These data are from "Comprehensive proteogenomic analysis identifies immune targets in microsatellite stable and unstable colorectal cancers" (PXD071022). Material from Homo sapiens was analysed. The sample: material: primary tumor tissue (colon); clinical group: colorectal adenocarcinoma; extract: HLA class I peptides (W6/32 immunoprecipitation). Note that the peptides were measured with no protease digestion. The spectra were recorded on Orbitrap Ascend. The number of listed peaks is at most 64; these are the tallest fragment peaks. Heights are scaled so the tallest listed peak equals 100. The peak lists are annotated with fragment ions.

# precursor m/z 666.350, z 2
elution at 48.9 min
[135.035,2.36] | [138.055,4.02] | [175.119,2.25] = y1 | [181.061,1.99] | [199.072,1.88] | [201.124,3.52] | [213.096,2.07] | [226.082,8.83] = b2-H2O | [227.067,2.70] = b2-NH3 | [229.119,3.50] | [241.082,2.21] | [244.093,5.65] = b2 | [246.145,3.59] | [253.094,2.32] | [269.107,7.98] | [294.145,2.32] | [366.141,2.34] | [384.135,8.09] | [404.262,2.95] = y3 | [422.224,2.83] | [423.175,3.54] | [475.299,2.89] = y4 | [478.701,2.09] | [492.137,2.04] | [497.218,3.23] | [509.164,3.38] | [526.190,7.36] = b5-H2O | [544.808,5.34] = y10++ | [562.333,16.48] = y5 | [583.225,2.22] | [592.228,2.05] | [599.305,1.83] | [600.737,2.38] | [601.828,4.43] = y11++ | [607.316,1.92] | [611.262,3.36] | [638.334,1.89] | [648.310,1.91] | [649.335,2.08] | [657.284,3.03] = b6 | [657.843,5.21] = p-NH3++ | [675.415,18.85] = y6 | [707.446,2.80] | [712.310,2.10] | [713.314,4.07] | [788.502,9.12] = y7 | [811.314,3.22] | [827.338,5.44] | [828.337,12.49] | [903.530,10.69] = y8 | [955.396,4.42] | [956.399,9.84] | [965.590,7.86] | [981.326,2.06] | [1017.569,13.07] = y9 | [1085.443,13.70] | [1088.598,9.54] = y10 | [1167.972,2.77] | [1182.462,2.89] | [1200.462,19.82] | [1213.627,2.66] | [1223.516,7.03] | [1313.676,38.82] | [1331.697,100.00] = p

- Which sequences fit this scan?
  1. ENANDLLSATKR (0.99)
Likely also present: MHDLNTDQENL [z=2] - y2 246.145, b2 269.107, b3 384.135, b4 497.218, b5 611.262, b6 712.310, b7 827.338, b8 955.396